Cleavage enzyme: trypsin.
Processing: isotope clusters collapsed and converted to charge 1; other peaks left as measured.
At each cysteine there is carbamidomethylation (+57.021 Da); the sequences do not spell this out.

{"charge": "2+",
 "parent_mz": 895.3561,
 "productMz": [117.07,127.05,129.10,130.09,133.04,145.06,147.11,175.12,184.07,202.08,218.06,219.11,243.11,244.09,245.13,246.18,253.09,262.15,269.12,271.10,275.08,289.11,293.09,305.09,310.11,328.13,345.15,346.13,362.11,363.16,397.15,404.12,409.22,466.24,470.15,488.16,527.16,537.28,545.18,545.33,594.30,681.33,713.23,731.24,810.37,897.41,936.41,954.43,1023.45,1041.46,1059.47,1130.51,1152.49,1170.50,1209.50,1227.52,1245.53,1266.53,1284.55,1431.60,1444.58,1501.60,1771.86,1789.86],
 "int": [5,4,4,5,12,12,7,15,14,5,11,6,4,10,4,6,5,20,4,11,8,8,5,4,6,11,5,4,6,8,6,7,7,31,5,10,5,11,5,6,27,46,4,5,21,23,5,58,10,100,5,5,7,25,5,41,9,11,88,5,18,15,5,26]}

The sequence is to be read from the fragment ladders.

Since the precursor at m/z 895.3561 has charge 2+, its neutral mass is 1788.698 Da.

y ladder, read from the C-terminal end, beginning with water plus a proton (19.018):
y1 175.12: +156.10 = R
y2 262.15: +87.03 = S
y3 409.22: +147.07 = F
y4 466.24: +57.02 = G
y5 537.28: +71.04 = A
y6 594.30: +57.02 = G
y7 681.33: +87.03 = S
y8 810.37: +129.04 = E
y9 897.41: +87.04 = S
y10 954.43: +57.02 = G
y11 1041.46: +87.03 = S
y12 1170.50: +129.04 = E
y13 1227.52: +57.02 = G
y14 1284.55: +57.03 = G
y15 1444.58: +160.03 = C(+57.02)
y16 1501.60: +57.02 = G
Final y -> MH+: 288.10 = possibly C(+57.02) + Q (order not shown)

b series, read from the N-terminus, beginning at a proton (1.007):
b2 145.06: +144.05 = possibly G + S (order not shown)
b3 202.08: +57.02 = G
b4 289.11: +87.03 = S
b5 346.13: +57.02 = G

Combined: <144.05>GSGCGGESGSESGAGFSR. These steps give only the mass of each gap.

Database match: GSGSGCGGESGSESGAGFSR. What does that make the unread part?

- GS: calculated 144.053, observed 144.05
Its calculated mass is 1788.697 Da, and the precursor gives 1788.698.

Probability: 99%
Fragment ions: 175.12 is y1 +R, 262.15 is y2 +S, 409.22 is y3 +F, 466.24 is y4 +G, 537.28 is y5 +A, 594.30 is y6 +G, 681.33 is y7 +S, 810.37 is y8 +E, 897.41 is y9 +S, 954.43 is y10 +G, 1041.46 is y11 +S, 1170.50 is y12 +E, 1227.52 is y13 +G, 1284.55 is y14 +G, 1444.58 is y15 +C, 1501.60 is y16 +G, 145.06 is b2 +GS, 202.08 is b3 +G, 289.11 is b4 +S, 346.13 is b5 +G, 245.13 is y2-NH3, 936.41 is y10-H2O, 1023.45 is y11-H2O, 1152.49 is y12-H2O, 1209.50 is y13-H2O, 1266.53 is y14-H2O, 127.05 is b2-H2O, 184.07 is b3-H2O, 271.10 is b4-H2O, 328.13 is b5-H2O, 488.16 is b6-H2O, 545.18 is b7-H2O, 731.24 is b9-H2O, 117.07 is a2, 218.06 is int(GC), 244.09 is int(GGE), 275.08 is int(GCG), 305.09 is int(SGC), 362.11 is int(GSGC), 404.12 is int(CGGE), 133.04 is imm C(cam)